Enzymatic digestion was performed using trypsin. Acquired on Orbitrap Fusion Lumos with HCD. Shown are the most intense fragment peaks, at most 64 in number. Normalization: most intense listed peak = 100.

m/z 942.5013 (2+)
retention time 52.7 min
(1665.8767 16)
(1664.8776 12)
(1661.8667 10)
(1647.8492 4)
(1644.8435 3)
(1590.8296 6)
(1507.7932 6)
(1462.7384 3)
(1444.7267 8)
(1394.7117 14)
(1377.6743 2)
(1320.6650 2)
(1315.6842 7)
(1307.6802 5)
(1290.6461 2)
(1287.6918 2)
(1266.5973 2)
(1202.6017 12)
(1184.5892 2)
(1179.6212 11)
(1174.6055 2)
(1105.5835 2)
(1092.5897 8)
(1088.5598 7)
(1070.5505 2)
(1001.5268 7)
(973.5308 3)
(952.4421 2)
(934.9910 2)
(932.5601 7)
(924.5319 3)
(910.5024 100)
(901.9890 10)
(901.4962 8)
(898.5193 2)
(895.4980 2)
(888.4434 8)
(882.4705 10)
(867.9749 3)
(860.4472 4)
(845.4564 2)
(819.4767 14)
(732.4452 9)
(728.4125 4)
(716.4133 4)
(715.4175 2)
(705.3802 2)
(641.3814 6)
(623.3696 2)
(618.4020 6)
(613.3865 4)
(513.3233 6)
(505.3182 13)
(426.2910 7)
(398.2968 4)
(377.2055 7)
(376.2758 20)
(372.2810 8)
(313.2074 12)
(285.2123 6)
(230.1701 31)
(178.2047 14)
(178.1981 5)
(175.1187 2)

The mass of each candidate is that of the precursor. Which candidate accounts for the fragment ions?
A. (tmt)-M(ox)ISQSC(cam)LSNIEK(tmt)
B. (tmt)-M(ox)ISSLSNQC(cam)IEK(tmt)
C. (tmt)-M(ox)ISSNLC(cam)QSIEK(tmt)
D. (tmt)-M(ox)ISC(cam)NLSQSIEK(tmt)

The answer is A.

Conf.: 99%
Assigned peaks: 376.2758 y1 | 505.3182 y2 | 618.4020 y3 | 732.4452 y4 | 819.4767 y5 | 932.5601 y6 | 1092.5897 y7 | 1179.6212 y8 | 1307.6802 y9 | 1394.7117 y10 | 1507.7932 y11 | 377.2055 b1 | 705.3802 b4 | 952.4421 b6 | 1266.5973 b9 | 715.4175 y4-NH3 | 1290.6461 y9-NH3 | 426.2910 b2-CH4SO | 513.3233 b3-CH4SO | 641.3814 b4-CH4SO | 728.4125 b5-CH4SO | 888.4434 b6-CH4SO | 1001.5268 b7-CH4SO | 1088.5598 b8-CH4SO | 1202.6017 b9-CH4SO | 1315.6842 b10-CH4SO | 1444.7267 b11-CH4SO | 910.5024 precursor-CH4SO²⁺ | 230.1701 tag ion